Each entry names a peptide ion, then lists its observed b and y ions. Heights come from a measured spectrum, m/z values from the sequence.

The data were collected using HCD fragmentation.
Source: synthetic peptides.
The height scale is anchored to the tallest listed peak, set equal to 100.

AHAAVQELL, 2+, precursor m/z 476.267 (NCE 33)
132.102=31 [y1]
209.103=21 [b2]
225.627=1 [b5(2+)]
245.186=18 [y2]
280.140=29 [b3]
289.656=13 [b6(2+)]
351.178=44 [b4]
354.177=5 [b7(2+)]
450.246=71 [b5]
578.305=54 [b6]
707.347=100 [b7]
820.431=7 [b8]

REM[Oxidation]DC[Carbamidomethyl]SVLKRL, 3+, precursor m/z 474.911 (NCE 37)
132.102=2 [y1]
208.653=2 [y3(2+)]
217.097=8 [b3(2+)]
265.195=8 [y4(2+)]
274.610=7 [b4(2+)]
286.151=10 [b2]
288.203=11 [y2]
314.729=3 [y5(2+)]
358.245=1 [y6(2+)]
416.298=71 [y3]
433.186=15 [b3]
438.260=4 [y7(2+)]
495.774=2 [y8(2+)]
529.382=100 [y4]
548.213=39 [b4]
628.450=33 [y5]
708.244=10 [b5]
715.482=24 [y6]
795.276=18 [b6]
875.513=2 [y7]
894.344=3 [b7]

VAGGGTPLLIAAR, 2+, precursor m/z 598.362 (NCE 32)
171.113=32 [b2]
175.119=11 [y1]
228.134=9 [b3]
246.156=3 [y2]
285.156=3 [b4]
317.193=12 [y3]
377.253=13 [y7(2+)]
430.277=11 [y4]
443.225=2 [b6]
543.361=11 [y5]
656.445=5 [y6]
753.498=100 [y7]
854.546=9 [y8]
911.567=10 [y9]
968.589=9 [y10]
1025.610=57 [y11]
1096.647=13 [y12]

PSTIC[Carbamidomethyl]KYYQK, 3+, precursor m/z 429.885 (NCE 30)
147.113=62 [y1]
185.092=25 [b2]
275.171=29 [y2]
286.140=34 [b3]
301.153=5 [y4(2+)]
399.224=17 [b4]
425.710=10 [b7(2+)]
438.235=52 [y3]
445.215=33 [y6(2+)]
501.758=33 [y7(2+)]
552.281=32 [y8(2+)]
559.254=5 [b5]
595.797=100 [y9(2+)]
601.298=81 [y4]
687.349=14 [b6]
729.393=44 [y5]
850.413=3 [b7]
889.424=80 [y6]
1002.508=30 [y7]

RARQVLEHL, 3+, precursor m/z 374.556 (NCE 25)
132.102=9 [y1]
192.627=2 [b3(2+)]
228.146=1 [b2]
256.147=1 [y4(2+)]
256.656=1 [b4(2+)]
269.161=5 [y2]
306.190=1 [b5(2+)]
362.732=6 [b6(2+)]
384.247=1 [b3]
398.203=1 [y3]
427.254=100 [b7(2+)]
483.280=1 [y8(2+)]
495.783=61 [b8(2+)]
511.287=2 [y4]
512.305=1 [b4]
610.356=1 [y5]
724.458=1 [b6]
738.414=1 [y6]
853.500=1 [b7]

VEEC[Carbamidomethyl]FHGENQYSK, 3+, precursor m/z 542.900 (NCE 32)
147.113=24 [y1]
229.118=33 [b2]
234.145=41 [y2]
397.208=20 [y3]
481.720=32 [y8(2+)]
525.267=3 [y4]
555.254=15 [y9(2+)]
635.269=38 [y10(2+)]
639.310=12 [y5]
699.791=65 [y11(2+)]
764.312=100 [y12(2+)]
768.352=3 [y6]
825.374=77 [y7]
962.433=42 [y8]
1109.501=13 [y9]

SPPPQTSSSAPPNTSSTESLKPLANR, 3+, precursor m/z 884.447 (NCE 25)
175.119=5 [y1]
185.092=28 [b2]
282.145=13 [b3]
349.719=3 [y6(2+)]
449.777=4 [y8(2+)]
507.256=4 [b5]
570.336=27 [y5]
695.336=4 [b7]
698.431=6 [y6]
702.378=3 [y13(2+)]
807.926=4 [y15(2+)]
811.515=3 [y7]
856.452=62 [y16(2+)]
869.400=6 [b9]
891.971=11 [y17(2+)]
898.547=8 [y8]
935.487=8 [y18(2+)]
940.437=24 [b10]
979.003=12 [y19(2+)]
1022.519=25 [y20(2+)]
1073.043=9 [y21(2+)]
1137.072=4 [y22(2+)]
1185.598=53 [y23(2+)]
1234.125=100 [y24(2+)]
1248.585=3 [b13]
1436.665=3 [b15]

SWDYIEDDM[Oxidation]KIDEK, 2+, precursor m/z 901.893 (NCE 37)
147.113=10 [y1]
274.119=63 [b2]
276.155=13 [y2]
389.146=100 [b3]
391.182=12 [y3]
504.266=15 [y4]
552.209=5 [b4]
632.361=13 [y5]
779.397=4 [y6]
1009.451=4 [y8]
1138.493=12 [y9]

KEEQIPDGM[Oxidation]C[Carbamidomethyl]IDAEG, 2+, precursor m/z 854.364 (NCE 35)
205.082=7 [y2]
258.145=14 [b2]
276.119=4 [y3]
387.187=6 [b3]
391.146=2 [y4]
515.246=15 [b4]
522.737=3 [b9(2+)]
602.752=4 [b10(2+)]
628.330=100 [b5]
664.261=3 [y6]
725.383=3 [b6]
752.326=2 [b13(2+)]
840.410=11 [b7]
897.431=6 [b8]
1044.467=9 [b9]
1080.397=16 [y10]
1204.497=6 [b10]
1317.581=2 [b11]

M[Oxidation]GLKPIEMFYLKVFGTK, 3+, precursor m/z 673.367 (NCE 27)
147.113=48 [y1]
205.064=18 [b2]
305.182=19 [y3]
318.148=45 [b3]
393.215=21 [b7(2+)]
396.753=13 [y7(2+)]
452.250=20 [y4]
458.735=24 [b8(2+)]
478.284=31 [y8(2+)]
532.269=41 [b9(2+)]
551.319=41 [y5]
551.818=28 [y9(2+)]
613.801=18 [b10(2+)]
617.339=32 [y10(2+)]
679.414=72 [y6]
783.925=22 [b13(2+)]
785.423=48 [b7]
786.928=100 [y13(2+)]
792.498=87 [y7]
850.976=30 [y14(2+)]
916.463=58 [b8]
936.494=13 [b16(2+)]
955.561=82 [y8]
1063.531=54 [b9]
1102.630=34 [y9]
1226.595=19 [b10]
1339.679=10 [b11]

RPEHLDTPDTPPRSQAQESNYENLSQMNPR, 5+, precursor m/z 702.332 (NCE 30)
175.119=26 [y1]
272.172=40 [y2]
374.690=22 [b6(2+)]
383.204=8 [b3]
386.215=15 [y3]
388.188=8 [b10(3+)]
425.214=23 [b7(2+)]
517.255=27 [y4]
520.263=12 [b4]
531.254=13 [b9(2+)]
581.778=10 [b10(2+)]
600.299=20 [b16(3+)]
642.985=16 [b17(3+)]
645.314=37 [y5]
686.000=24 [b18(3+)]
715.010=12 [b19(3+)]
732.346=100 [y6]
748.374=13 [b6]
800.397=14 [b14(2+)]
807.379=23 [b21(3+)]
849.421=19 [b7]
899.945=17 [b16(2+)]
959.473=22 [y8]
1129.033=20 [b20(2+)]